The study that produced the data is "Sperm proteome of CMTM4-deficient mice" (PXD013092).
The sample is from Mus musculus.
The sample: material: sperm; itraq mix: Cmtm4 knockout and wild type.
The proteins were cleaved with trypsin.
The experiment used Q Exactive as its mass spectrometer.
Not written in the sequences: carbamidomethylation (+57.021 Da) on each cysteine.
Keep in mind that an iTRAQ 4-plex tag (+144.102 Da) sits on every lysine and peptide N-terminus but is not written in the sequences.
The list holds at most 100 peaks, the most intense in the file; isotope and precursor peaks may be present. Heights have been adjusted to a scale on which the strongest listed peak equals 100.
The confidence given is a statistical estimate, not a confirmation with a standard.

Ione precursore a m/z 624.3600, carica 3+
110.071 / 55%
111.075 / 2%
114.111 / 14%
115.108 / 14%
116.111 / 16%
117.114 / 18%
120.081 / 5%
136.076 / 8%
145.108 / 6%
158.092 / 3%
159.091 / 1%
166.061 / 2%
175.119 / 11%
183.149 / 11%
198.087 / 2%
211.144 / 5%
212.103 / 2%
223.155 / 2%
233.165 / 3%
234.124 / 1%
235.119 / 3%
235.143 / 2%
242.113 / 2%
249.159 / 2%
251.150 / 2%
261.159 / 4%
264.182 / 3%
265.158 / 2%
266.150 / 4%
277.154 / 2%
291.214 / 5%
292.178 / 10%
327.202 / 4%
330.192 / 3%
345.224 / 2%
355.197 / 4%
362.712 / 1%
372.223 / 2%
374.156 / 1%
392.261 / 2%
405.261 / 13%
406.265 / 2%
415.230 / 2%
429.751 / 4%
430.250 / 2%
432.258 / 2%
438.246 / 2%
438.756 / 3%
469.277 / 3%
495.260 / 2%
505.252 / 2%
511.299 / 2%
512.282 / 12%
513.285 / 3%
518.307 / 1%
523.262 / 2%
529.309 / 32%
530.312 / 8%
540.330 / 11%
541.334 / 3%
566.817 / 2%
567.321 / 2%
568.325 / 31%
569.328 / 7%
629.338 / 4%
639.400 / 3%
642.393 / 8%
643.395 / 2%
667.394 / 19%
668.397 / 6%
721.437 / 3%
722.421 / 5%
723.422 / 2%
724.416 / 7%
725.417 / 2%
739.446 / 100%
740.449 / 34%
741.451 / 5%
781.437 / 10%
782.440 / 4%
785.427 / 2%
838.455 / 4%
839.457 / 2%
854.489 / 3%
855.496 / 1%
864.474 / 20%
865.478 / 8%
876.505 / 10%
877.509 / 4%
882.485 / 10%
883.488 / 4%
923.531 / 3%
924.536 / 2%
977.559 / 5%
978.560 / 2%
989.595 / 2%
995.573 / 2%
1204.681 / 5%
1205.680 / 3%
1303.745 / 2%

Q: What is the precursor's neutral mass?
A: 1870.058 Da, which is the difference m/z − 1.00728 multiplied by 3.

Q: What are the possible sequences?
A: FLYVGGTLHPLPSGLR
Confidence: very high

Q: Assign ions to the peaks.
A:
  175.119 y(1)
  345.224 y(3)
  432.258 y(4)
  529.309 y(5)
  265.158 y(5)++
  642.393 y(6)
  739.446 y(7)
  876.505 y(8)
  438.756 y(8)++
  989.595 y(9)
  1204.681 y(12)
  1303.745 y(13)
  292.178 b(1)
  405.261 b(2)
  568.325 b(3)
  667.394 b(4)
  724.416 b(5)
  781.437 b(6)
  882.485 b(7)
  995.573 b(8)
  566.817 b(9)++
  158.092 y(1)-NH3
  415.230 y(4)-NH3
  511.299 y(5)-H2O
  512.282 y(5)-NH3
  721.437 y(7)-H2O
  722.421 y(7)-NH3
  429.751 y(8)-H2O++
  864.474 b(7)-H2O
  977.559 b(8)-H2O
  264.182 a(1)
  540.330 a(3)
  639.400 a(4)
  854.489 a(7)
  183.149 int. PL-CO
  211.144 int. PL
  223.155 int. LH-CO
  235.119 int. HP
  242.113 int. PSG
  249.159 int. LY-CO
  251.150 int. LH
  277.154 int. LY
  355.197 int. LPSG
  110.071 H immonium
  120.081 F immonium
  136.076 Y immonium
  145.108 tag ion
  114.111 reporter
  115.108 reporter
  116.111 reporter
  117.114 reporter
  111.075 H immonium isotope
  406.265 b(2) isotope
  430.250 y(8)-H2O++ isotope
  513.285 y(5)-NH3 isotope
  530.312 y(5) isotope
  541.334 a(3) isotope
  567.321 b(9)++ isotope
  569.328 b(3) isotope
  643.395 y(6) isotope
  668.397 b(4) isotope
  723.422 y(7)-NH3 isotope
  725.417 b(5) isotope
  740.449 y(7) isotope
  741.451 y(7) 2nd isotope
  782.440 b(6) isotope
  855.496 a(7) isotope
  865.478 b(7)-H2O isotope
  877.509 y(8) isotope
  883.488 b(7) isotope
  978.560 b(8)-H2O isotope
  1205.680 y(12) isotope

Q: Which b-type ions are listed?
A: b1, b2, b3, b4, b5, b6, b7, b8 and b9.